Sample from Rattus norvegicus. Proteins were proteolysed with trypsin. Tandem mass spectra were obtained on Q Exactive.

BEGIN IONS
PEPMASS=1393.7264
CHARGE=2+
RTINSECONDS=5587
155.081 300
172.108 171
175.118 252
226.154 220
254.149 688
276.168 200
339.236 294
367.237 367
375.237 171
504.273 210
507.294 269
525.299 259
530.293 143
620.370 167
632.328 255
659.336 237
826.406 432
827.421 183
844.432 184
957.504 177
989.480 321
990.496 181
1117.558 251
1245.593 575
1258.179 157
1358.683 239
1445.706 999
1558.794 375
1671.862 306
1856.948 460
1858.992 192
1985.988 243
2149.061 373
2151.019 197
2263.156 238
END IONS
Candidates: {"GLTPGVIYEGQLISIQQYGHQEVTR": 0.99}
Bonds covered: 17 of 24
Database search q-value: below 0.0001
Observed mass: 2785.438 Da
Residues the ladder does not order: G1-V6, G10-Q11, G19-H20
Fragment annotation: {"175.118": "y1", "276.168": "y2", "375.237": "y3", "504.273": "y4", "632.328": "y5", "826.406": "y7", "989.480": "y8", "1117.558": "y9", "1245.593": "y10", "1358.683": "y11", "1445.706": "y12", "1558.794": "y13", "1671.862": "y14", "1856.948": "y16", "1985.988": "y17", "2149.061": "y18", "525.299": "b6", "254.149": "b3-H2O", "507.294": "b6-H2O", "620.370": "b7-H2O", "155.081": "PG internal", "530.293": "PGVIY internal", "659.336": "PGVIYE internal"}